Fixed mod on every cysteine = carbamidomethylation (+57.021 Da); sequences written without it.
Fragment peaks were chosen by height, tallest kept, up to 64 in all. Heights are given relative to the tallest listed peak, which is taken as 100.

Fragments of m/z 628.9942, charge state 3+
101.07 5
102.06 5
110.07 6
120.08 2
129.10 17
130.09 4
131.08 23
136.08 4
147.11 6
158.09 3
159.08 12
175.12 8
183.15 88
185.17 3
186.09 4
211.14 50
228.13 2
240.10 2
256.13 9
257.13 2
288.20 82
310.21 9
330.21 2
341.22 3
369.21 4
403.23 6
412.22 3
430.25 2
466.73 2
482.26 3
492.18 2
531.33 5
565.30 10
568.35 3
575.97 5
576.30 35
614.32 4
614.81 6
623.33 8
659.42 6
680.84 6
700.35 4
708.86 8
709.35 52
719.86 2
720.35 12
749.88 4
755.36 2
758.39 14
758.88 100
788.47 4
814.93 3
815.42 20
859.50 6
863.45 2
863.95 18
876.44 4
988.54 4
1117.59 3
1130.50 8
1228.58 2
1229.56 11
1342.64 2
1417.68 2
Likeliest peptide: SAPIVGDQEQ(+0.98)AEKKDLR (98%)
Chemical formula: C79H133N23O30 | Calculated monoisotopic mass: 1883.9589 Da | Mass error: +1.0 ppm | Protein match: A-kinase anchor protein 3 (AKAP3, O75969) | Residues: 575-591 | Species: Homo sapiens | Neutral mass: 1883.961 Da
Fragment annotation:
- 101.07: imm. Q
- 102.06: imm. E
- 131.08: a2
- 158.09: y1-17
- 159.08: b2
- 175.12: y1
- 183.15: internal PI-28
- 211.14: internal PI
- 228.13: a3
- 256.13: b3
- 288.20: y2
- 310.21: internal PIV
- 330.21: y5^2+
- 341.22: a4
- 369.21: b4
- 403.23: y3
- 430.25: y7^2+
- 482.26: internal PIVGD
- 531.33: y4
- 576.30: y15^3+
- 614.32: y10-18^2+
- 614.81: y10-17^2+
- 623.33: y10^2+
- 659.42: y5
- 680.84: y11^2+
- 700.35: y12-18^2+
- 709.35: y12^2+
- 749.88: y13-18^2+
- 758.88: y13^2+
- 788.47: y6
- 815.42: y14^2+
- 859.50: y7
- 863.95: y15^2+
- 988.54: y8
- 1117.59: y9
- 1417.68: y12

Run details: The sample is from Homo sapiens. Experimental condition: material: ejaculated spermatozoa. Protein digestion was performed with trypsin. How were the ions fragmented? By HCD.